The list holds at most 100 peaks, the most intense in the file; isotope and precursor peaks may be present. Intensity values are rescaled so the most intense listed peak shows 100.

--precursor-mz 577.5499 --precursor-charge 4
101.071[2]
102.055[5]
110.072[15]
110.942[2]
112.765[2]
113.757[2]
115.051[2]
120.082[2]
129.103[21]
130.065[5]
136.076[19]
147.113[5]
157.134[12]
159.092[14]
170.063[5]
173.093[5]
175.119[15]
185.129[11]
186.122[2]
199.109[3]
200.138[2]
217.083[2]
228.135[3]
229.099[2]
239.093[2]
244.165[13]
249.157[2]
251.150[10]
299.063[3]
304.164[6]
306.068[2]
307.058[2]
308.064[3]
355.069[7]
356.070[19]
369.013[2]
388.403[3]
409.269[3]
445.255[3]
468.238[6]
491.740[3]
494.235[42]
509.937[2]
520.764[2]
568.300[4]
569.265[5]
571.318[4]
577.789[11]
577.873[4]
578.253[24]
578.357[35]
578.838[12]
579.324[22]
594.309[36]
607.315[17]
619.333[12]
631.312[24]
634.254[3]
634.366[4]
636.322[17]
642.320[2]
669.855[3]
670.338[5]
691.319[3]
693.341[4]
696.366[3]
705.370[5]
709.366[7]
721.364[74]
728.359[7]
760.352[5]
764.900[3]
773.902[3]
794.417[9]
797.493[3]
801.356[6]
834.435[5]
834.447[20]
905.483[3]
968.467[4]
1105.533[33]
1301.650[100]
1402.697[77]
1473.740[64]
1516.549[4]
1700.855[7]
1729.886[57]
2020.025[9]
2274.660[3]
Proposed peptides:
1. HLQDINIATPVHNM(+15.99)LPGHQR	0.99
Calculated mass: 2306.1702 Da; Error: +0.1 ppm; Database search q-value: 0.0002; From protein: Rho guanine nucleotide exchange factor 10 (ARHGEF10, O15013); Protein's organism: Homo sapiens; Residues the ladder does not order: H1-L2, Q3-D4, P10-V11, N13-L15, P16-Q19
Matched peaks:
* 1301.650 = y11
* 1402.697 = y12
* 721.364 = b6
* 1473.740 = y13
* 494.235 = b4
* 594.309 = y5
* 1105.533 = y9
* 579.324 = a5
* 834.447 = b7
* 607.315 = b5
* 175.119 = y1
* 110.072 = immonium H
* 157.134 = int. IA-CO
* 185.129 = int. IA
* 251.150 = b2
* 1700.855 = y15
* 728.359 = y13-H2O++
* 304.164 = b5++
* 468.238 = y12+++
* 173.093 = int. AT
* 693.341 = y12-NH3++
* 968.467 = y8
* 905.483 = b8
* 228.135 = int. IN
* 199.109 = int. TP
* 200.138 = int. IN-CO
* 101.071 = immonium Q

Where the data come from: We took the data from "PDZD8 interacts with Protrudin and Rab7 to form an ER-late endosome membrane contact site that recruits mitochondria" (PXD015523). The sample derives from Homo sapiens. Sample conditions: strain: HCT116; material: cells; treatment: DSP crosslinking; extract: immunoprecipitation, on-bead tryptic digest. Peptides were produced with trypsin as the protease. Mass spectrometer: Q Exactive Plus. Multiply charged fragments may be listed at their singly charged m/z, since the data were charge-deconvoluted.